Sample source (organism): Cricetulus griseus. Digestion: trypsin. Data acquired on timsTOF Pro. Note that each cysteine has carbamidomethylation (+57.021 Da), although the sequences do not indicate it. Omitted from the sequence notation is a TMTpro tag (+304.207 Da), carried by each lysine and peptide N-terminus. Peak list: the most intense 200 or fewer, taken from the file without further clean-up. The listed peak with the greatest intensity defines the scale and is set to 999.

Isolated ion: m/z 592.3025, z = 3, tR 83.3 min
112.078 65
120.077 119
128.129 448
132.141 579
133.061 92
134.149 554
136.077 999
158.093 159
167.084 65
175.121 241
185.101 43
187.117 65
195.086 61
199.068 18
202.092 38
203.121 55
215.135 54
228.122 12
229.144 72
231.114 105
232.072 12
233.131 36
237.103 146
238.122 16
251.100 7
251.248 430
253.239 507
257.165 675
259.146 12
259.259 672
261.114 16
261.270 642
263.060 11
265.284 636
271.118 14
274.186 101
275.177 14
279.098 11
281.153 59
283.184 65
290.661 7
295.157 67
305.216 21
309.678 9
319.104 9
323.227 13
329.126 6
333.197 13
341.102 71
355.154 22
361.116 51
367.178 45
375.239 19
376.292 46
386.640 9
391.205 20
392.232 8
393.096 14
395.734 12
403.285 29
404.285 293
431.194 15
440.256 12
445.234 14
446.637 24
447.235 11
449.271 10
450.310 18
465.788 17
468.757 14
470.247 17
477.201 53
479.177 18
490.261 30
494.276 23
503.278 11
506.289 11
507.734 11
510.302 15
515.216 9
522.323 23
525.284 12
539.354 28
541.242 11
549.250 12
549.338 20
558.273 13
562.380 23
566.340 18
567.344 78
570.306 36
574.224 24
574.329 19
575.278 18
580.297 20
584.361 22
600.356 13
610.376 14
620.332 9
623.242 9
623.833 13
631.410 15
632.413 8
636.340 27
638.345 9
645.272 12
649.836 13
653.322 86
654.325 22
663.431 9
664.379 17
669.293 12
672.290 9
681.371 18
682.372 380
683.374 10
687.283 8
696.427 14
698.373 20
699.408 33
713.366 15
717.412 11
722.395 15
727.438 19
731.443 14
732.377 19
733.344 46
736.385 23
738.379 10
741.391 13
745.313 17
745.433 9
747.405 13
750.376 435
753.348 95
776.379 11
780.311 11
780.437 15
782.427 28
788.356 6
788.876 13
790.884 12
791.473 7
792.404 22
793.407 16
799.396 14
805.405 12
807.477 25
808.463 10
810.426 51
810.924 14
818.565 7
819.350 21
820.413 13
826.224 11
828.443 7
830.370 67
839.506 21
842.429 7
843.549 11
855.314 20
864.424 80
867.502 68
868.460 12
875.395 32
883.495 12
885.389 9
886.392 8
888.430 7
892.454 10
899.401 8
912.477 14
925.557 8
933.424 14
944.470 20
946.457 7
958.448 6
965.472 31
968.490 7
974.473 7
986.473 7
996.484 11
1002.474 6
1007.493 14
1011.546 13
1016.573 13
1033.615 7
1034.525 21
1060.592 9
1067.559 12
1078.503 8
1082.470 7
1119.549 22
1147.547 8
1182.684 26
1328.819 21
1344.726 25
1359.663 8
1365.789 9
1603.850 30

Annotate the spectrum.
128.129 reporter ion, 132.141 reporter ion, 134.149 reporter ion, 136.077 immonium Y, 158.093 y1-NH3, 175.121 y1, 251.100 internal YD-CO, 257.165 y2-NH3, 274.186 y2, 279.098 internal YD, 305.216 tag ion, 367.178 y6-NH3²⁺, 376.292 a1, 404.285 b1, 490.261 y4, 539.354 a2, 549.338 b2-H2O, 567.344 b2, 653.322 y5, 654.325 y5 13C, 682.372 b3, 683.374 b3 13C, 732.377 y6-H2O, 733.344 y6-NH3, 750.376 y6, 792.404 b4-H2O, 793.407 b4-H2O 13C, 810.426 b4, 864.424 y7, 965.472 y8, 1007.493 b6-H2O

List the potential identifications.
VYDQTNPYTDVR (very high)

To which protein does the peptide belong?
Ubiquitin carboxyl-terminal hydrolase 24 (Usp24, A0A9J7GRV1), residues 2025 to 2036; the same sequence is also encoded elsewhere (other genes: 1).

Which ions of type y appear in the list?
y1, y2, y4, y5, y6, y7 and y8.

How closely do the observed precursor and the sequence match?
The calculated m/z comes out at 592.3025, for an error of -0.1 ppm.

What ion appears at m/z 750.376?
m/z 750.376 corresponds to y6, i.e. the last 6 residues (PYTDVR), charge 1+.